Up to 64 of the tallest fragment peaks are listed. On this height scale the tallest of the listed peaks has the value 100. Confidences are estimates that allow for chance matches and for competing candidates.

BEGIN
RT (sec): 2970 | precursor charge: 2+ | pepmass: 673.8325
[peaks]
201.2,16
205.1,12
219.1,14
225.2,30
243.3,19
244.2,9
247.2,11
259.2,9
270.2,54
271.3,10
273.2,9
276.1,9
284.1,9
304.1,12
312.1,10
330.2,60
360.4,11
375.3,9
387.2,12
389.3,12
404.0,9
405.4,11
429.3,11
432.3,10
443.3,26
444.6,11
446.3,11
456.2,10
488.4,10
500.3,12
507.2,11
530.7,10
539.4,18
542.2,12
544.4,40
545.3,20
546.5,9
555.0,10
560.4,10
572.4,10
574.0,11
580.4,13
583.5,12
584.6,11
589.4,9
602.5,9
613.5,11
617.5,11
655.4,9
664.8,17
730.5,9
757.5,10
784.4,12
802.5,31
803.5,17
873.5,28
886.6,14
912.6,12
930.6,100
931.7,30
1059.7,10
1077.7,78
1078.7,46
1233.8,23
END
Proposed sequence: IGVFGAEETISSH
Match confidence: secure, 99%
Elemental formula: C59H91N15O21
Mass error: -0.7 ppm
Intensity explained: 59%
Backbone bonds with an ion: 9 of 12
Marked peaks:
225.2 y2-H2O
243.3 y2
270.2 b3
330.2 y3
389.3 a4
443.3 y4
446.3 a5
539.4 y10++
544.4 y5
617.5 y12++
655.4 y6-H2O
664.8 precursor-H2O++
784.4 y7-H2O
802.5 y7
873.5 y8
886.6 b9-H2O
930.6 y9
931.7 y9 isotope
1077.7 y10
1078.7 y10 isotope
1233.8 y12

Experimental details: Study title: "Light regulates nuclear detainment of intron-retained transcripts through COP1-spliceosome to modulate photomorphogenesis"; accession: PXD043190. Organism: Arabidopsis thaliana. Experimental condition: genotype: DCS4 overexpression (Flag tag); treatment: immunoprecipitation bait DCS4 (Flag tag). Proteins were subjected to digestion with trypsin. The spectra come from Orbitrap Fusion, and fragmentation was by HCD. MS2 resolution: low (0.5 m/z tolerance).